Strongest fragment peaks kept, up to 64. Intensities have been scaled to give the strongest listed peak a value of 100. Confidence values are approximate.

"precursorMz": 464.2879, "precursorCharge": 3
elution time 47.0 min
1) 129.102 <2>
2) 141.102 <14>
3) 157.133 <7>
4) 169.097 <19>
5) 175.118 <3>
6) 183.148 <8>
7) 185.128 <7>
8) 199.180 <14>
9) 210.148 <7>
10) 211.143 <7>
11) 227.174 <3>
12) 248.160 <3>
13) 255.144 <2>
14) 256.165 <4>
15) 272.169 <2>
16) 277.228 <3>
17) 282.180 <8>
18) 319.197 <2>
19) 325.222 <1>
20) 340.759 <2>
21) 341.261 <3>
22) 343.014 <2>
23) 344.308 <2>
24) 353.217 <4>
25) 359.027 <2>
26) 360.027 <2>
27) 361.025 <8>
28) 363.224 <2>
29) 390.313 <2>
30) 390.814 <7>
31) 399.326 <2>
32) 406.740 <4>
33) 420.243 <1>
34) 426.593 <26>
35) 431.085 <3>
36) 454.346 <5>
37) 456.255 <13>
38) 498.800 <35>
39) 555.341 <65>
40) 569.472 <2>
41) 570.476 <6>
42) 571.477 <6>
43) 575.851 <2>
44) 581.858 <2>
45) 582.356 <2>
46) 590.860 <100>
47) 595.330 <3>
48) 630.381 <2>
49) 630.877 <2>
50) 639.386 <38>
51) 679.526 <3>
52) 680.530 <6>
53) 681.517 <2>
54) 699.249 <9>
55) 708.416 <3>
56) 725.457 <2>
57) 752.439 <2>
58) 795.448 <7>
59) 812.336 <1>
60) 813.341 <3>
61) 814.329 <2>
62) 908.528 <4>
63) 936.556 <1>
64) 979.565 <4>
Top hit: LPALALSLRPSPR, confident, 99%
Modified residues: none
Measured neutral mass: 1389.842 Da
Order taken from the database: A5-L6, L8-R9, P10-S11
Annotated peaks:
y11++ 590.860
y10++ 555.341
y12++ 639.386
y9++ 498.800
y12+++ 426.593
internal PA 169.097
internal PA-CO 141.102
y4 456.255
b3 282.180
a2 183.148
b2 211.143
internal AL 185.128
internal AL-CO 157.133
y7-NH3 795.448
internal ALA 256.165
y7++ 406.740
y9-NH3 979.565
internal PALA 353.217
y8-NH3 908.528
y1 175.118
y6-NH3 708.416
y5-NH3 595.330
y11-H2O++ 13C 582.356
y2-NH3 255.144
y11-H2O++ 581.858
y12-NH3++ 630.877
y2 272.169
y12-H2O++ 630.381
y6++ 363.224

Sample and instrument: The sample under study is from Homo sapiens. The peptide ions were fragmented by HCD.